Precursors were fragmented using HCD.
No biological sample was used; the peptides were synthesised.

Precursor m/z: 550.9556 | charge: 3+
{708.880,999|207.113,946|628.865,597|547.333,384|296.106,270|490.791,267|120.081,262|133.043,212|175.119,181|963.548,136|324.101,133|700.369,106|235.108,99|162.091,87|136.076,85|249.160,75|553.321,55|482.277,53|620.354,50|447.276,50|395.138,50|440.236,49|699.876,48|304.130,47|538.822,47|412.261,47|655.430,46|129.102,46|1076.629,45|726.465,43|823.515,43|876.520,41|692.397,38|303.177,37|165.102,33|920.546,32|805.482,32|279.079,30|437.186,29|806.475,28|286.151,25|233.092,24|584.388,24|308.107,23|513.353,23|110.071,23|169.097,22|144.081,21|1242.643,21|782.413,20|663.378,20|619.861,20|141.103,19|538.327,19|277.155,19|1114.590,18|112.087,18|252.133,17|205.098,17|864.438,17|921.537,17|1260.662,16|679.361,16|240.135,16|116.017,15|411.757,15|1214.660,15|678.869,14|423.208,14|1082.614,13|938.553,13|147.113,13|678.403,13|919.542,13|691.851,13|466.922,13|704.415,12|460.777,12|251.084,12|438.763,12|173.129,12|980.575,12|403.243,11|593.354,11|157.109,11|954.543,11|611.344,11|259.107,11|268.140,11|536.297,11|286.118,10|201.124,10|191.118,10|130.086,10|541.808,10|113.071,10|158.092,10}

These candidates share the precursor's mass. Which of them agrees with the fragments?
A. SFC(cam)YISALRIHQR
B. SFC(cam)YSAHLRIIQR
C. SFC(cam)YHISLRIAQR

A: SFC(cam)YISALRIHQR. Ion matches (b and y): 14 for A, 8 for B and 8 for C.

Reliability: 0.99
Peaks accounted for: {"708.88": "y11 2+", "207.11": "a2", "628.87": "y10 2+", "547.33": "y9 2+", "296.11": "internal C(cam)Y-CO", "490.79": "y8 2+", "120.08": "immonium F", "133.04": "immonium C(cam)", "175.12": "y1", "963.55": "y8-NH3", "324.10": "internal C(cam)Y", "700.37": "y11-NH3 2+", "235.11": "b2", "136.08": "immonium Y", "249.16": "internal YI-CO", "553.32": "y4", "482.28": "y8-NH3 2+", "620.35": "y10-NH3 2+", "447.28": "y7 2+", "395.14": "b3", "440.24": "y3", "699.88": "y11-H2O 2+", "538.82": "y9-NH3 2+", "1076.63": "y9-NH3", "876.52": "y7-NH3", "692.40": "y5-NH3", "303.18": "y2", "805.48": "y6-NH3", "437.19": "internal C(cam)YI", "286.15": "y2-NH3", "308.11": "internal FC(cam)", "110.07": "immonium H", "782.41": "y12 2+", "619.86": "y10-H2O 2+", "538.33": "y9-H2O 2+", "277.16": "internal YI", "112.09": "immonium R-NH3", "411.76": "y6 2+", "423.21": "y3-NH3", "438.76": "y7-NH3 2+", "173.13": "internal IS-CO", "980.58": "y8", "403.24": "y6-NH3 2+", "157.11": "y1-H2O", "536.30": "y4-NH3", "201.12": "internal IS", "158.09": "y1-NH3"}